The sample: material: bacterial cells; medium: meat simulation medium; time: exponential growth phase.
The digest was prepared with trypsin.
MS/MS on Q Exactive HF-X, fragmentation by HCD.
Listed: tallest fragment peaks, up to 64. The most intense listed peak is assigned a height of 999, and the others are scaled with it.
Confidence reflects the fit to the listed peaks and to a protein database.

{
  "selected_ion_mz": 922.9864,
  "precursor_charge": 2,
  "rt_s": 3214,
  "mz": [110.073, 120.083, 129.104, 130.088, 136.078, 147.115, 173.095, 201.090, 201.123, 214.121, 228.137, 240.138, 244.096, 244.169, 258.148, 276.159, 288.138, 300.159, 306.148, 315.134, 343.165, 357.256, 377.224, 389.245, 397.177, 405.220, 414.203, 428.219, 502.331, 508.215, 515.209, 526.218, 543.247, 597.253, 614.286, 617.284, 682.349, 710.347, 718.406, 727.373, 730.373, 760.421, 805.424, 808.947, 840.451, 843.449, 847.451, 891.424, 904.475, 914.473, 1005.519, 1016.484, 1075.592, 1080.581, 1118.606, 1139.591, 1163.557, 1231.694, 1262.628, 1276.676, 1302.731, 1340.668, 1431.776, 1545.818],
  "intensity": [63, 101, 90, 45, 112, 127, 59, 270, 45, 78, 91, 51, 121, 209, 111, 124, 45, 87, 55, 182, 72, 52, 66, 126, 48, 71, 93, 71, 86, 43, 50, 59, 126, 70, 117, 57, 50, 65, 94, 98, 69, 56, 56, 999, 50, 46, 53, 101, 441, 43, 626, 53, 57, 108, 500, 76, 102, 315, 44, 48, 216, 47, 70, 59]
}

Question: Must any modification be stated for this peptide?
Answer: No, none to report.

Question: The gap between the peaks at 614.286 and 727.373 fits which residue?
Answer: Subtraction gives 113.087, which matches the residue mass of leucine or isoleucine (L/I) (113.084).

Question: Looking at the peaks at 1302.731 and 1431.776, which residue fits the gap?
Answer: A difference of 129.045 is observed; it matches glutamate (E), residue mass 129.043.

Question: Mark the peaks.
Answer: [(147.12, "y1 +K"), (276.16, "y2 +E"), (389.25, "y3 +I"), (502.33, "y4 +L"), (718.41, "y6 +SE"), (847.45, "y7 +E"), (904.48, "y8 +G"), (1005.52, "y9 +T"), (1118.61, "y10 +L"), (1231.69, "y11 +L"), (1302.73, "y12 +A"), (1431.78, "y13 +E"), (1545.82, "y14 +N"), (201.09, "b2 +AE"), (300.16, "b3 +V"), (414.20, "b4 +N"), (543.25, "b5 +E"), (614.29, "b6 +A"), (727.37, "b7 +L"), (840.45, "b8 +L"), (129.10, "y1-H2O"), (130.09, "y1-NH3"), (258.15, "y2-H2O"), (397.18, "b4-NH3"), (526.22, "b5-NH3"), (597.25, "b6-NH3"), (710.35, "b7-NH3"), (173.10, "a2"), (914.47, "p-NH3²⁺"), (214.12, "internal-VN"), (244.10, "internal-NE"), (315.13, "internal-NEA"), (343.17, "internal-EVN"), (428.22, "internal-NEAL")]

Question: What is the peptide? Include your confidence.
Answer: AEVNEALLTGESELIEK
How sure: 90%
Runners-up: n/a

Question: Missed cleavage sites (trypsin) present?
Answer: Missed sites: 0.

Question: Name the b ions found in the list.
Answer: b2, b3, b4, b5, b6, b7 and b8.

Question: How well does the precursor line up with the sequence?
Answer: Calculated m/z 922.9780 implies an error of +9.1 ppm.

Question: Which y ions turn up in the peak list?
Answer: y1, y2, y3, y4, y6, y7, y8, y9, y10, y11, y12, y13 and y14.